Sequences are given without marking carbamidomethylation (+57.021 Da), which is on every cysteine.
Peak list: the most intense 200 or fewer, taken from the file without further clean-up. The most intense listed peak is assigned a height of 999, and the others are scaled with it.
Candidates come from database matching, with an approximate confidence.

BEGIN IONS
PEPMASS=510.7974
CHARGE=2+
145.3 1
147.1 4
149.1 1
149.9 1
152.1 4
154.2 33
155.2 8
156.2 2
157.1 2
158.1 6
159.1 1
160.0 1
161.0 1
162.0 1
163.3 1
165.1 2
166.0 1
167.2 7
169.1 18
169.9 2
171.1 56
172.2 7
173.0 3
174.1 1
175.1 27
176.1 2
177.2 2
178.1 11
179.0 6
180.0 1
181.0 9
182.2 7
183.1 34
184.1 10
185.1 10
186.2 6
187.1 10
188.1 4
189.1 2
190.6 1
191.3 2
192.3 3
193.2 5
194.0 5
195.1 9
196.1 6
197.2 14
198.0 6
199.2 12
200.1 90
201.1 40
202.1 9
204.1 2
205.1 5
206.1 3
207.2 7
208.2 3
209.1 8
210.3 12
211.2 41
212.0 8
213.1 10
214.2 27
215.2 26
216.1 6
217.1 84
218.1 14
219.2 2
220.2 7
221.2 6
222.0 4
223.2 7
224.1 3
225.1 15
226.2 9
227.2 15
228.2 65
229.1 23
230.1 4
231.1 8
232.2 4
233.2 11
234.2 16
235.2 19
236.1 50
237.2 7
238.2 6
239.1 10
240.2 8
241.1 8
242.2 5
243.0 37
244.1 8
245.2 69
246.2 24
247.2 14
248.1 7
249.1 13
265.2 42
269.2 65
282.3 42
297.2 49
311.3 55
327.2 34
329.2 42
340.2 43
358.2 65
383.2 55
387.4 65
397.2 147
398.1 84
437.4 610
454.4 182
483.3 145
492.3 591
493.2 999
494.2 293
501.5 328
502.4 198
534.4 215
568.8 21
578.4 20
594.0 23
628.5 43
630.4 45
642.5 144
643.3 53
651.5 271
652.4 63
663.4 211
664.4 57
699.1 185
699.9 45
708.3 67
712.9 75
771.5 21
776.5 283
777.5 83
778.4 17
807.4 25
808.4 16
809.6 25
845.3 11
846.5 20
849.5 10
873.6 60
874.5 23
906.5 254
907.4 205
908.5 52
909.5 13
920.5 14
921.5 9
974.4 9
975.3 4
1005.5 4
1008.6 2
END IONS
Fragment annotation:
| m/z | ion |
|---|---|
| 175.1 | y1 |
| 387.4 | y3 |
| 534.4 | y4 |
| 663.4 | y5 |
| 776.5 | y6 |
| 873.6 | y7 |
| 437.4 | y7^2 |
| 245.2 | b2 |
| 358.2 | b3 |
| 340.2 | b3-H2O |
| 217.1 | a2 |
| 501.5 | precursor-H2O^2 |
| 664.4 | y5 iso1 |
| 777.5 | y6 iso1 |
| 874.5 | y7 iso1 |
Call: FPLEFVLR
Match confidence: 99%
Not ruled out: none found
Formula: C51H77N11O11; Calculated mass: 1019.5804 Da; Precursor mass error: -0.2 ppm; Explained intensity: 28%; Observed mass: 1019.580 Da; Order taken from the database: V6-L7

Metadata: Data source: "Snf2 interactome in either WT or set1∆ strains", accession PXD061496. Sample organism: Saccharomyces cerevisiae. Sample conditions: material: Snf2-GFP affinity purification; extract: GFP nanobody pull-down, in-gel trypsin digest. enzyme=trypsin. Acquired on Orbitrap Fusion. Fragments were measured at unit resolution, so match them within 0.5 m/z.